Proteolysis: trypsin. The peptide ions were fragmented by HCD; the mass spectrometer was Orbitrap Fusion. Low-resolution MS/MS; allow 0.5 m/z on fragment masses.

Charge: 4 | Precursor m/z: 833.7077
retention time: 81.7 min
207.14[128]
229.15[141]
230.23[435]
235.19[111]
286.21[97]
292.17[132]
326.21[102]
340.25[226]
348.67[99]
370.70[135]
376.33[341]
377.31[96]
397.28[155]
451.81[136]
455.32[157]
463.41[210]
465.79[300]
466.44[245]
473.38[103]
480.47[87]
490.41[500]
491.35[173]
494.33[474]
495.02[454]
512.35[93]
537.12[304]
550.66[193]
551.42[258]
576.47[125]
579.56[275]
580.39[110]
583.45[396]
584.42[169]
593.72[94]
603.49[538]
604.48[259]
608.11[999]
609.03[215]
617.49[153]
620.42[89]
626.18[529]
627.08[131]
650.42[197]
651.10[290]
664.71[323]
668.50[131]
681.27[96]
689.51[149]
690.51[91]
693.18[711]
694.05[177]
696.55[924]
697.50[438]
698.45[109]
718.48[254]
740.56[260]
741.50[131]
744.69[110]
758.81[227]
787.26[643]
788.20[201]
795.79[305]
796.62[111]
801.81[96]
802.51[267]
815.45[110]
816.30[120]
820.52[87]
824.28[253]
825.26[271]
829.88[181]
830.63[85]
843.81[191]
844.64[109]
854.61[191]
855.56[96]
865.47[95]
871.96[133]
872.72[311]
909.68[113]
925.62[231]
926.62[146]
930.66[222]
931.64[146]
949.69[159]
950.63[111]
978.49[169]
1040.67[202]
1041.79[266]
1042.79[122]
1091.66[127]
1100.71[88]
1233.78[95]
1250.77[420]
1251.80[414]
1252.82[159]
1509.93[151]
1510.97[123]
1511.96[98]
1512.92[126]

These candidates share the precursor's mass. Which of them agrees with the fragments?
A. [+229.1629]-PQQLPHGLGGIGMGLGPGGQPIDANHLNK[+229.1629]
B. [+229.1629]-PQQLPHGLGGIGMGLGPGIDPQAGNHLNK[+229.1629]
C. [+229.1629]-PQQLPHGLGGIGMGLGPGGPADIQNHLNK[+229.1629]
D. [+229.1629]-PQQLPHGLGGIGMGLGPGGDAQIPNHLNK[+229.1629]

Candidate A.

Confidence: secure
What each peak is: 376.33 = y1, 377.31 = y1 13C, 455.32 = b2, 463.41 = y6^2, 465.79 = b6^2, 473.38 = y2-NH3, 490.41 = y2, 491.35 = y2 13C, 494.33 = b7^2, 579.56 = b9^2, 583.45 = b3, 584.42 = b3 13C, 603.49 = y3, 604.48 = y3 13C, 608.11 = b10^2, 626.18 = y9^2, 664.71 = b11^2, 668.50 = a4, 693.18 = b12^2, 696.55 = b4, 697.50 = b4 13C, 718.48 = y11^2, 740.56 = y4, 741.50 = y4 13C, 787.26 = b14^2, 795.79 = y13^2 or y23-H2O^3, 824.28 = y14^2, 843.81 = b15^2, 854.61 = y5, 855.56 = y5 13C, 925.62 = y6, 926.62 = y6 13C, 930.66 = b6, 931.64 = b6 13C, 1040.67 = y7, 1041.79 = b20^2, 1100.71 = b8, 1233.78 = y9-NH3, 1250.77 = y9, 1251.80 = y9 13C